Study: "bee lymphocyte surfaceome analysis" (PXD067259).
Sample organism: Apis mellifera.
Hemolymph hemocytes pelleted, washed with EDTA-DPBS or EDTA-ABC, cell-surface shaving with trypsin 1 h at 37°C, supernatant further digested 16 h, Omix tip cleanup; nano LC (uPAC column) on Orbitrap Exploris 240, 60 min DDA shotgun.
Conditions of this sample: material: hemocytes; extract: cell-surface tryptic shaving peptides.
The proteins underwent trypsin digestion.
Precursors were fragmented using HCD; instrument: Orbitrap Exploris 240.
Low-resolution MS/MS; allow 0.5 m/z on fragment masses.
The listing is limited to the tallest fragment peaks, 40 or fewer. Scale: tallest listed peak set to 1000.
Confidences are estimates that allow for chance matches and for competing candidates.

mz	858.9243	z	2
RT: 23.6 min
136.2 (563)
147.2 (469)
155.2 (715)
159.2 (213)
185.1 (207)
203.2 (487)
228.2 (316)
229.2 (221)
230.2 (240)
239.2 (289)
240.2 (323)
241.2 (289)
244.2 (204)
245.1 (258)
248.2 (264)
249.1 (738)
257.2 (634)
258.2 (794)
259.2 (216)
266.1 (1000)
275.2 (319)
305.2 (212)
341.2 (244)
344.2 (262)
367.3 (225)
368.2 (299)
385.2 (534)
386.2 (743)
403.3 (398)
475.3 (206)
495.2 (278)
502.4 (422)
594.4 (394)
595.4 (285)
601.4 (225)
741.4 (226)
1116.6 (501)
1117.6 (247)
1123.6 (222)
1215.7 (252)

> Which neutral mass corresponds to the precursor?
1715.834 Da, i.e. (m/z − 1.00728) × 2.

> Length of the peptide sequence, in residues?
Number of residues: 14.

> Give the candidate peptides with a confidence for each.
HQTQVFMDEVVQQK
Conf.: 99%
Lower-ranked matches: none

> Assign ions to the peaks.
147.2 y1 | 248.2 b2-H2O | 249.1 b2-NH3 | 257.2 y2-H2O | 258.2 y2-NH3 | 266.1 b2 | 275.2 y2 | 367.3 b3 | 385.2 y3-H2O | 386.2 y3-NH3 | 403.3 y3 | 495.2 b4 | 502.4 y4 | 594.4 b5 | 601.4 y5 | 741.4 b6 | 1116.6 b9 | 1117.6 b9 iso1 | 1123.6 y9 | 1215.7 b10

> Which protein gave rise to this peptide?
Eukaryotic translation initiation factor 3 subunit L (552056, A0A7M7R857), residues 406 to 419.

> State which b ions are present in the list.
b2, b3, b4, b5, b6, b9 and b10.

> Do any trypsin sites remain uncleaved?
Missed sites: 0.